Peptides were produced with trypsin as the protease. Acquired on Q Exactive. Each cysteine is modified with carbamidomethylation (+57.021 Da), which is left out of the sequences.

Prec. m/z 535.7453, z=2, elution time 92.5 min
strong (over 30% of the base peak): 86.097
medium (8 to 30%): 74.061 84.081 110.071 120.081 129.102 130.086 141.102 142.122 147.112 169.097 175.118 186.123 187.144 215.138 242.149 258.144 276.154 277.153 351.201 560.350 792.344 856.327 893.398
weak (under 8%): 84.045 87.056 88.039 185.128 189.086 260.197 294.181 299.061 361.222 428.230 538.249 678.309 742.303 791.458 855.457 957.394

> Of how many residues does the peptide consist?
Peptide length = 9 residues.

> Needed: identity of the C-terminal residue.
Lysine (K).

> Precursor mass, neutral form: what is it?
1069.476 Da, from (m/z − 1.00728) × 2.

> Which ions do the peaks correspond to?
74.061 = immonium T, 84.045 = immonium E-H2O, 84.081 = immonium K-NH3, 86.097 = immonium L/I, 87.056 = immonium N, 88.039 = immonium D, 120.081 = immonium F, 129.102 = y1-H2O, 130.086 = y1-NH3, 147.112 = y1, 187.144 = a2, 215.138 = b2, 258.144 = y2-H2O, 276.154 = y2, 538.249 = y4, 678.309 = y6-CH4SO, 742.303 = y6, 792.344 = y7-CH4SO, 893.398 = y8-CH4SO, 957.394 = y8

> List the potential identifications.
ITNGM[+15.9949]FDEK (almost certain, 99%)